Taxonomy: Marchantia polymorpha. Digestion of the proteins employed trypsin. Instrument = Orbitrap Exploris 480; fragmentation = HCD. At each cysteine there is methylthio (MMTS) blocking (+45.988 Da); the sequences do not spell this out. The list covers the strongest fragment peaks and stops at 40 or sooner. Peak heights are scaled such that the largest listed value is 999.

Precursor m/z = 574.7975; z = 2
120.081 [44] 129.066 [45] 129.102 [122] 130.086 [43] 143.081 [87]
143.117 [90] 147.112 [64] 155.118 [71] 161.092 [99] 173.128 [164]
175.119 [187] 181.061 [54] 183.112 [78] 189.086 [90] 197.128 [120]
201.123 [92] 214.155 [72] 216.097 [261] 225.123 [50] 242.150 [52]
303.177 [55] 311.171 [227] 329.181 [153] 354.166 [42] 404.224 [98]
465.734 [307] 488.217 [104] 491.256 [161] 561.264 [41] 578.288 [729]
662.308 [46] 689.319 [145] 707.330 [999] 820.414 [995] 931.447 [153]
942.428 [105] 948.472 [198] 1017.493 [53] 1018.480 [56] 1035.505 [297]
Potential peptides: {"LSQLESSTQR": 0.99}
Calculated mass: 1147.5833 Da
Share of listed intensity explained: 85%
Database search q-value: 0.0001
Order not fixed by the main ion series: none
Fragment matches: internal ST-CO (161.092); a2 (173.128); y1 (175.119); b2-H2O (183.112); internal ST (189.086); b2 (201.123); internal QL-CO (214.155); internal SQ (216.097); internal QL (242.150); y2 (303.177); b3-H2O (311.171); b3 (329.181); y6++ (354.166); y3 (404.224); y8-H2O++ (465.734); y4 (491.256); y5-NH3 (561.264); y5 (578.288); y6-H2O (689.319); y6 (707.330); y7 (820.414); y8-NH3 (931.447); y8 (948.472); y9-H2O (1017.493); y9-NH3 (1018.480); y9 (1035.505)